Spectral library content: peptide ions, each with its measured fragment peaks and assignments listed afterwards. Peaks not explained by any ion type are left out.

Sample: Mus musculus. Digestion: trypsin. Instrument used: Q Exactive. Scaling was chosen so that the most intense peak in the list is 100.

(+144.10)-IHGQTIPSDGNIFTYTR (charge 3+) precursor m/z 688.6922
110.071 21 immonium H
120.081 10 immonium F
136.076 11 immonium Y
145.108 36 cleaved tag
157.097 15 internal PS-CO
158.092 8 y1-NH3
175.119 48 y1
185.092 10 internal PS
195.088 8 internal HG
230.198 10 a1
258.193 23 b1
259.140 12 y2-NH3
276.167 8 y2
282.108 8 internal PSD-H2O
290.670 41 b4^2
300.118 12 internal PSD
323.146 8 internal HGQ
332.188 81 b5-H2O^2
341.194 18 b5^2
357.140 10 internal PSDG
395.252 20 b2
422.201 7 y3-NH3
439.229 11 y3
452.275 11 b3
471.183 19 internal PSDGN
540.278 26 y4
552.338 12 a4
580.333 48 b4
584.268 11 internal PSDGNI
663.370 100 b5-H2O
681.380 24 b5
766.470 7 a6
776.455 18 b6-H2O
794.464 15 b6
800.430 20 y6
914.474 9 y7
971.495 53 y8
1086.520 20 y9
1173.552 33 y10
1252.593 9 y11-H2O
1253.586 13 y11-NH3
1270.605 66 y11
Certainty: near certain

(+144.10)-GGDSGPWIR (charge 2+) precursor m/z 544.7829
112.087 6 immonium R-NH3
145.108 34 cleaved tag
158.093 21 y1-NH3
159.092 7 immonium W
174.135 9 a1
175.119 100 y1
202.130 9 b1
256.144 7 internal PW-CO
259.153 7 b2
271.176 12 y2-NH3
284.139 11 internal PW
288.203 13 y2
341.160 5 internal GPW
374.179 54 b3
461.211 8 b4
500.222 10 b5-H2O
518.233 60 b5
554.309 9 y4-NH3
571.335 8 y4
615.285 11 b6
628.356 13 y5
715.389 86 y6
773.369 33 a7
801.363 18 b7
887.437 16 y8
Certainty: near certain

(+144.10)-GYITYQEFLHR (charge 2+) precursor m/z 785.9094
110.071 27 immonium H
120.081 8 immonium F
136.076 12 immonium Y
145.109 15 cleaved tag
158.092 9 y1-NH3
174.135 24 a1
175.119 66 y1
202.130 63 b1
251.150 8 internal LH
258.108 7 internal QE
292.129 7 internal YQ
295.151 25 y2-NH3
312.178 15 y2
337.199 53 a2
365.194 100 b2
398.216 4 internal FLH
405.177 6 internal QEF
408.235 10 y3-NH3
421.172 5 internal YQE
425.262 8 y3
450.283 30 a3
478.279 34 b3
522.218 6 internal TYQE
555.304 4 y4-NH3
561.316 35 b4-H2O
572.330 25 y4
579.326 10 b4
701.373 12 y5
724.381 6 b5-H2O
742.389 6 b5
812.400 5 y6-NH3
829.432 20 y6
870.448 9 b6
975.469 4 y7-NH3
992.494 31 y7
999.490 13 b7
1076.519 7 y8-NH3
1093.542 63 y8
1146.558 6 b8
1206.627 22 y9
1369.690 12 y10
Certainty: near certain

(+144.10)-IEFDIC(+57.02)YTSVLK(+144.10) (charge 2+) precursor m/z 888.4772
120.081 24 immonium F
133.043 10 immonium C(cam)
136.076 39 immonium Y
145.108 56 cleaved tag
230.198 14 a1
258.193 20 b1
274.121 5 internal IC(+57.02)
291.214 100 y1
296.105 5 internal C(+57.02)Y-CO
324.101 7 internal C(+57.02)Y
359.240 7 a2
387.235 21 b2
389.146 5 internal DIC(+57.02)
404.298 47 y2
503.368 8 y3
506.309 6 a3
534.306 12 b3
590.400 17 y4
649.331 75 b4
691.449 14 y5
762.416 14 b5
854.508 9 y6
922.450 5 b6
1014.537 12 y7
1127.629 6 y8
1242.657 5 y9
Certainty: near certain